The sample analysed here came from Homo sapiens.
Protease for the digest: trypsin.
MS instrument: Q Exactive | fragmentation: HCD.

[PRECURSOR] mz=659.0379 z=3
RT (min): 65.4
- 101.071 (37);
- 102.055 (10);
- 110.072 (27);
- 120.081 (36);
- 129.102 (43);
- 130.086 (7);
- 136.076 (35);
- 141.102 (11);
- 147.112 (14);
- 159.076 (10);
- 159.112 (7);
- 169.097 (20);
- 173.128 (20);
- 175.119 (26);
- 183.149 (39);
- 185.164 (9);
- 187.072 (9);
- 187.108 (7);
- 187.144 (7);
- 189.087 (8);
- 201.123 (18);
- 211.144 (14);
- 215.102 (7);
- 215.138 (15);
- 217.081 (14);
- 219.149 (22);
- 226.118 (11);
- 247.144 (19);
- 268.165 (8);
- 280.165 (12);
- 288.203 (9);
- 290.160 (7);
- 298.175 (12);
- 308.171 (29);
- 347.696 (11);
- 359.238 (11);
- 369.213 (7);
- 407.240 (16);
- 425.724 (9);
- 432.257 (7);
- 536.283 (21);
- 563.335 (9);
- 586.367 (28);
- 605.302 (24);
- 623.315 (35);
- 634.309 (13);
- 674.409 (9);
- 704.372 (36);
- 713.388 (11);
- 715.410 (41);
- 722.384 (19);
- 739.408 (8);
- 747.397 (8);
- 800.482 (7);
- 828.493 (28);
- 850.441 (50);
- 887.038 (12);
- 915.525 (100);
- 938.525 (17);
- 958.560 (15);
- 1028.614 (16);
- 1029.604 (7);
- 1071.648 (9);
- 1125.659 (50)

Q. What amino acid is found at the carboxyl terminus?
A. Arginine, written R.

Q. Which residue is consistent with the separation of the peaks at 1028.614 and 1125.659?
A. That is a gap of 97.045, so it matches proline (P) (residue mass 97.053).

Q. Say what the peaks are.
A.
- 175.119: y1+
- 288.203: y2+
- 359.238: y3+
- 586.367: y5+
- 715.410: y6+
- 828.493: y7+
- 915.525: y8+
- 1028.614: y9+
- 1125.659: y10+
- 563.335: y10++
- 308.171: b3+
- 407.240: b4+
- 536.283: b5+
- 623.315: b6+
- 722.384: b7+
- 850.441: b8+
- 425.724: b8++
- 290.160: b3-H2O+
- 605.302: b6-H2O+
- 704.372: b7-H2O+
- 159.112: SV-CO internal
- 169.097: SV-H2O internal
- 173.128: LS-CO internal
- 183.149: PL-CO internal
- 187.108: SV internal
- 189.087: ES-CO internal
- 201.123: LS internal
- 211.144: PL internal
- 217.081: ES internal
- 226.118: QP internal
- 280.165: PLS-H2O internal
- 298.175: PLS internal
- 101.071: immonium Q
- 102.055: immonium E
- 110.072: immonium H

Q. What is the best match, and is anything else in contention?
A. AVHVESVQPLSLENLALR - 99%

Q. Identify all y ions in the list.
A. y1, y2, y3, y5, y6, y7, y8, y9 and y10.